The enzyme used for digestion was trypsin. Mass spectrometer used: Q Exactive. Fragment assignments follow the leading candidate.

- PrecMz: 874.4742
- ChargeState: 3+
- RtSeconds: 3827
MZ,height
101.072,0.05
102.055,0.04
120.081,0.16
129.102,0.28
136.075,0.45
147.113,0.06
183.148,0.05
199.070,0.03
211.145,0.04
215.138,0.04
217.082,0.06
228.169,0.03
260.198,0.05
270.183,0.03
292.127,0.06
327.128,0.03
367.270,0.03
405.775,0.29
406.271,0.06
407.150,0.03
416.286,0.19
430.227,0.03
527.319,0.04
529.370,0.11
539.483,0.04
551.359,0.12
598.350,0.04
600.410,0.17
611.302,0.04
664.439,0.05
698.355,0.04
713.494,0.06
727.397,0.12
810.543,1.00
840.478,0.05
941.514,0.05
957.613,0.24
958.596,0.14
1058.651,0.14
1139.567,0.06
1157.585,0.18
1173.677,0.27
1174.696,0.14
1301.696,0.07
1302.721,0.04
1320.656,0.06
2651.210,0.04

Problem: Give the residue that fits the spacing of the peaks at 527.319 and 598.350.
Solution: The gap is 71.031, which matches alanine (A), residue mass 71.037.

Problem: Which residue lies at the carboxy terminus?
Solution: K, that is, lysine.

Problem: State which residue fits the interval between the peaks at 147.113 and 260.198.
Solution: That is a gap of 113.085, so it matches leucine or isoleucine (L/I) (residue mass 113.084).

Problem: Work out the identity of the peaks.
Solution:
  147.113 y1
  260.198 y2
  416.286 y4
  529.370 y5
  600.410 y6
  713.494 y7
  810.543 y8
  405.775 y8^2
  957.613 y9
  1058.651 y10
  1173.677 y11
  228.169 b2
  527.319 b5
  598.350 b6
  727.397 b7
  840.478 b8
  941.514 b9
  1157.585 b11
  1320.656 b12
  129.102 y1-H2O
  211.145 b2-NH3
  199.070 int. SE-H2O
  215.138 int. LT
  217.082 int. SE
  270.183 int. IGV
  292.127 int. YQ
  101.072 Imm-Q
  102.055 Imm-E
  120.081 Imm-F
  136.075 Imm-Y

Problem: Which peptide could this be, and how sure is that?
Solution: VKELGAELTSEYQDTFPLAIGVLK (99%)